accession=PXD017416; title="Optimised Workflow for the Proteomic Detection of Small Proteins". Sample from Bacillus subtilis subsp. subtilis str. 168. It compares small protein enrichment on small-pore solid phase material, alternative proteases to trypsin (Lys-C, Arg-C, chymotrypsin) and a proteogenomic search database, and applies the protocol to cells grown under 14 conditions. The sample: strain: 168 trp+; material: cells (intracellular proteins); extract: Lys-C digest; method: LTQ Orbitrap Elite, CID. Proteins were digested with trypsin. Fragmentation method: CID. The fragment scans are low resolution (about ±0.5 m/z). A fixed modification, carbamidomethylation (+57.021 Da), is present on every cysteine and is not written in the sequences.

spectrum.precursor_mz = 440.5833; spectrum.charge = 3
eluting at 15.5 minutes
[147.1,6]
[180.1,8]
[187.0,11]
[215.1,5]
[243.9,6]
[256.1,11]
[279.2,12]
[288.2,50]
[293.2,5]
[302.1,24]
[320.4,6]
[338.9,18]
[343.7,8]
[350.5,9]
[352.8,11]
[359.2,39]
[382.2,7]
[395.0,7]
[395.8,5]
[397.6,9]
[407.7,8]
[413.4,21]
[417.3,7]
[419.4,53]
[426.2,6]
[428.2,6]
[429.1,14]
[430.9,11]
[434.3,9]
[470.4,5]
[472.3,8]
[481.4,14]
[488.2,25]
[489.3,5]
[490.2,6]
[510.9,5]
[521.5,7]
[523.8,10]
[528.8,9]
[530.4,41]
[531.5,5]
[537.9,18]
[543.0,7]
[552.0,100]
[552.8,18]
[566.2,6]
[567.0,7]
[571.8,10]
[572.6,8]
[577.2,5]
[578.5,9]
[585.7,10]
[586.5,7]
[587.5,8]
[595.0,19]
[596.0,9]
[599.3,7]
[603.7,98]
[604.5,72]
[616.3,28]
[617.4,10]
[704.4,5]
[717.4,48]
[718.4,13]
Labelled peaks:
* 147.1 = y1 +K
* 359.2 = y3 +IV
* 180.1 = y3++
* 488.2 = y4 +E
* 616.3 = y5 +Q
* 717.4 = y6 +T
* 530.4 = y9++ +RSV
* 603.7 = y10++ +M(ox)
* 302.1 = b5++
* 704.4 = b6 +T
* 352.8 = b6++
* 481.4 = b8++ +QE
* 537.9 = b9++ +I
* 587.5 = b10++ +V
* 470.4 = y4-H2O
* 599.3 = y5-NH3
* 595.0 = y10-H2O++
* 528.8 = b9-H2O++
* 578.5 = b10-H2O++
* 489.3 = y4 M+1
* 617.4 = y5 M+1
* 718.4 = y6 M+1
Candidates: {"IM(ox)RSVTQEIVK": "99%"}
PTMs: oxidation on M2; Monoisotopic mass: 1318.7279 Da; Error: +0.2 ppm; Source protein: Malate dehydrogenase (mdh, P49814); Protein's organism: Bacillus subtilis; Precursor neutral mass: 1318.728 Da